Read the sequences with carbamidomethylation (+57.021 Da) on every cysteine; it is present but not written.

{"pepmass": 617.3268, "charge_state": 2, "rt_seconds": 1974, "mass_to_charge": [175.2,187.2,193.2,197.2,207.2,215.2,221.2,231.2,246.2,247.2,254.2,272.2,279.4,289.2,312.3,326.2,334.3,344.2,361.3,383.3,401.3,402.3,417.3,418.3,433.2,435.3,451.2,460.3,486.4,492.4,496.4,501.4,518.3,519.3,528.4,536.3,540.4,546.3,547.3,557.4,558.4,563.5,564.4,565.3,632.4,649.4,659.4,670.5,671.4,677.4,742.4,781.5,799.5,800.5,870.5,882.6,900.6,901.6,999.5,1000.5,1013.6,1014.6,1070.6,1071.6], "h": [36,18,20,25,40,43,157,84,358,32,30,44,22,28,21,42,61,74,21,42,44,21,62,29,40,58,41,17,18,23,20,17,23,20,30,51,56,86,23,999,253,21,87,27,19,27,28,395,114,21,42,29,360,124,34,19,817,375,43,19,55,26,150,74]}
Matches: {"YGITEIPVDAR": "99%"}
Chemical formula: C55H88N14O18; Precursor mass error: -0.9 ppm; Intensity explained: 83%; Backbone bonds with an ion: 10 of 10; Precursor neutral mass: 1232.639 Da; Order taken from the database: none
Assignments: y1 175.2, y2 246.2, y3 361.3, y4 460.3, y5 557.4, y6 670.5, y7 799.5, y8 900.6, y9 1013.6, y10 1070.6, b2 221.2, b3 334.3, b4 435.3, b5 564.4, b6 677.4, y3-NH3 344.2, y5-NH3 540.4, y7-H2O 781.5, y8-H2O 882.6, b4-H2O 417.3, b5-H2O 546.3, b6-H2O 659.4, a2 193.2, a6 649.4, b5-H2O isotope 547.3, y5 isotope 558.4, b5 isotope 565.3, y6 isotope 671.4, y7 isotope 800.5, y8 isotope 901.6, y9 isotope 1014.6, y10 isotope 1071.6

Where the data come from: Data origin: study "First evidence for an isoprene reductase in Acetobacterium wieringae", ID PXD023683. Sample details: organism: enrichment culture (Acetobacterium wieringae and Comamonas sp.); material: cells; medium: H2/bicarbonate minimal medium; treatment: isoprene; time: 10 days. Peptides were produced with trypsin as the protease. Measured on Orbitrap Fusion Lumos (HCD). Fragments were measured at unit resolution, so match them within 0.5 m/z.